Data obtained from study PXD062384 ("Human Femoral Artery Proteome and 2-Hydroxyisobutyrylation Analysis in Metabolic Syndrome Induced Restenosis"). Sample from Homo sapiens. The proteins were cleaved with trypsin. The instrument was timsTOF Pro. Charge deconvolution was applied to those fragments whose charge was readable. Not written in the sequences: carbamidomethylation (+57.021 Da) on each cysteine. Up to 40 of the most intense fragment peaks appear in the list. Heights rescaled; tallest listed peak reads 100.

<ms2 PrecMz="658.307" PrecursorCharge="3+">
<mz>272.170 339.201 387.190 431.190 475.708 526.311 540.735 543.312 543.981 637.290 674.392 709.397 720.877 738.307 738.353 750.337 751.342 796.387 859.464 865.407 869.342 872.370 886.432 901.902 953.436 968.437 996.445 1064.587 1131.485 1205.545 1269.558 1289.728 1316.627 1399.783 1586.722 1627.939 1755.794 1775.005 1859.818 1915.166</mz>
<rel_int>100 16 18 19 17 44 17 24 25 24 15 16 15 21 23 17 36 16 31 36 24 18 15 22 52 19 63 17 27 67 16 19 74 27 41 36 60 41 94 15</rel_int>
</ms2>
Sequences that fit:
  IGTDGTQVAMVQFTDDPR + a sodium ion in place of a proton (+21.982 Da) (site open) 40%
Observed mass: 1971.899 Da
Peak identities: 272.170 [y_2]; 1859.818 [y_17]; 1205.545 [b_12-H2O]; 996.445 [b_10]; 1586.722 [b_15]; 865.407 [b_9]; 901.902 [y_16(2+)]; 431.190 [y_7-NH3(2+)]; 750.337 [y_6]